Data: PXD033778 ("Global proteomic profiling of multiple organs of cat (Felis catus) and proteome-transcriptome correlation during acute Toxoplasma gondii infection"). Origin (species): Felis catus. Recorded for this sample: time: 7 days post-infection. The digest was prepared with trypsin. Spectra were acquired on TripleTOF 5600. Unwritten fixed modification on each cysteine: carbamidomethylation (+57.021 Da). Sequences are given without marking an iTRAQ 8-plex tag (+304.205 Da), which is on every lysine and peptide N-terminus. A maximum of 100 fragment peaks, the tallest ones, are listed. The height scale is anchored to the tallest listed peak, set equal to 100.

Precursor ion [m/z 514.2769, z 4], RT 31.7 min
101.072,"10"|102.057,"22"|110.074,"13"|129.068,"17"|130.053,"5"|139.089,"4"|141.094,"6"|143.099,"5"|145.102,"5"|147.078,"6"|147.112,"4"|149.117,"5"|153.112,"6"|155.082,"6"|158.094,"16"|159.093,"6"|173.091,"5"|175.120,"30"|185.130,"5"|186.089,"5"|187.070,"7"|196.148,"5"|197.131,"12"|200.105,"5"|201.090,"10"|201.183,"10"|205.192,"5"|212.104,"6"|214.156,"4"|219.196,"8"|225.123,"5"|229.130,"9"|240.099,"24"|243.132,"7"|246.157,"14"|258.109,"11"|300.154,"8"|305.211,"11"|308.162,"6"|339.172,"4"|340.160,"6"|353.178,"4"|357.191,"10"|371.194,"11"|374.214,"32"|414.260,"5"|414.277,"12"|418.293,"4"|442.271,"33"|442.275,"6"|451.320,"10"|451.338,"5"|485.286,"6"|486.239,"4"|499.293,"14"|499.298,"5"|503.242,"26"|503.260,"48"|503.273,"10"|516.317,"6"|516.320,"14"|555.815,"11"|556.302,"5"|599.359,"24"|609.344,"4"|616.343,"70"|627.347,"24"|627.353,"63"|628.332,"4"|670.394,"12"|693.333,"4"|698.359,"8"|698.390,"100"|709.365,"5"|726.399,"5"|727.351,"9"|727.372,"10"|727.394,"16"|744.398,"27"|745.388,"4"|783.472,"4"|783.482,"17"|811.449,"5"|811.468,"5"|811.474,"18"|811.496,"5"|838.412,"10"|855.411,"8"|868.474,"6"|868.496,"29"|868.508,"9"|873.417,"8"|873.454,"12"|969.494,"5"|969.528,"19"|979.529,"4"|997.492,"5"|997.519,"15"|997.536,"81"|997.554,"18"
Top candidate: HGQALGELAEQLEQAR (almost certain, 99%)
Modified residues: only the fixed ones; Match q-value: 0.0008; From protein: Myosin heavy chain 14 (MYH14, A0ABI8A7B1); Protein's organism: Felis catus; Measured neutral mass: 2053.078 Da; Order not shown by the fragments: none
Annotated peaks:
101.072	Imm-Q
110.074	Imm-H
158.094	y1-NH3
175.120	y1
185.130	int. AL
186.089	int. GQ
187.070	int. GE
200.105	int. QA
229.130	y2-NH3
240.099	int. EQ-H2O
246.157	y2
258.109	int. EQ
300.154	int. LGE
305.211	tag ion
357.191	y3-NH3
371.194	int. EQL
374.214	y3
414.277	a1
442.271	b1
499.293	b2
503.260	y4
555.815	b8++
599.359	a3
609.344	b3-H2O
616.343	y5
627.353	b3
670.394	a4
698.390	b4
726.399	y6-H2O
727.372	y6-NH3
744.398	y6
783.482	a5
811.474	b5
868.496	b6
873.454	y7
979.529	b7-H2O
997.536	b7